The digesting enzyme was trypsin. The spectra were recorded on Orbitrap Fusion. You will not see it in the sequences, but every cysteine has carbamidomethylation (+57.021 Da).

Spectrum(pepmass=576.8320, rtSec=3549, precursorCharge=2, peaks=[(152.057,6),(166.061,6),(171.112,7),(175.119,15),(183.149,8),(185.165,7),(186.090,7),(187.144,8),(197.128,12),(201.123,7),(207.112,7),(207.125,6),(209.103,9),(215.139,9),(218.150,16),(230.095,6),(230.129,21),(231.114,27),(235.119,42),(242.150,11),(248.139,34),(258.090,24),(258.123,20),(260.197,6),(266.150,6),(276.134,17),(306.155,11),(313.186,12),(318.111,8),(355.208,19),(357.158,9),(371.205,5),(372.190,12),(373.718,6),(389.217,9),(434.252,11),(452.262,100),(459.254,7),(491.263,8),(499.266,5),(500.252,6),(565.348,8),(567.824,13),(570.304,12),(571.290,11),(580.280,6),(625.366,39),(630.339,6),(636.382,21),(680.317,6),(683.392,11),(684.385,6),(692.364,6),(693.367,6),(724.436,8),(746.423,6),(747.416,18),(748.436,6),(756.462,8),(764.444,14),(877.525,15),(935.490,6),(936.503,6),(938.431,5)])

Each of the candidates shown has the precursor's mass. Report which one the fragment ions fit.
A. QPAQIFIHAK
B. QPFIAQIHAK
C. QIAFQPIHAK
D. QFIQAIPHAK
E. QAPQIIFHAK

Option: D; peptide: QFIQAIPHAK.

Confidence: 0.99
Identified fragments: y2-NH3 201.123 | int PH-CO 207.125 | int HA 209.103 | y2 218.150 | int PH 235.119 | int IQ 242.150 | a2 248.139 | b2-H2O 258.123 | b2 276.134 | int PHA 306.155 | int IQA 313.186 | y3 355.208 | b3-H2O 371.205 | b3-NH3 372.190 | b3 389.217 | y4-H2O 434.252 | y4 452.262 | b8-H2O++ 459.254 | b4-H2O 499.266 | b4-NH3 500.252 | y5 565.348 | parent-H2O++ 567.824 | b5-H2O 570.304 | b5-NH3 571.290 | y6 636.382 | b6-H2O 683.392 | y7-NH3 747.416 | y7 764.444 | y8 877.525